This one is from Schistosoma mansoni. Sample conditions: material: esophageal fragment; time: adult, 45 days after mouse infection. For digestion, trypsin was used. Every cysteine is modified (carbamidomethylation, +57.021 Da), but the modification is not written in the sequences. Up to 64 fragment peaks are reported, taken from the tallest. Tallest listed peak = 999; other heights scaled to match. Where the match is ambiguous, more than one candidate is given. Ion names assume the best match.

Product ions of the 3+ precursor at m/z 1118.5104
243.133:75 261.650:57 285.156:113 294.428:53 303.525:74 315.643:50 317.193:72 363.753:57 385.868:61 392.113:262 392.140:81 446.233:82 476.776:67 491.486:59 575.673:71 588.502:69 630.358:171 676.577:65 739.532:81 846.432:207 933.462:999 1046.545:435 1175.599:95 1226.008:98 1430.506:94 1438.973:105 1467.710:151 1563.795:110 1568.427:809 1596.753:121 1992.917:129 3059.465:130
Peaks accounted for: 317.193 y_3 +AAR | 446.233 y_4 +E | 630.358 y_6 +AL | 846.432 y_8 +SE | 933.462 y_9 +S | 1046.545 y_10 +L | 285.156 b_3 +ANV | 243.133 int(LE)
Matches: {"ANVEEFPLCVHM[Oxidation]ISDEYEQLSSEALEAAR": "90%"}
PTMs: oxidation on M12; Monoisotopic mass: 3352.5228 Da; Cleavages seen: 7 of 28; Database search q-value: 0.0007; Measured neutral mass: 3352.509 Da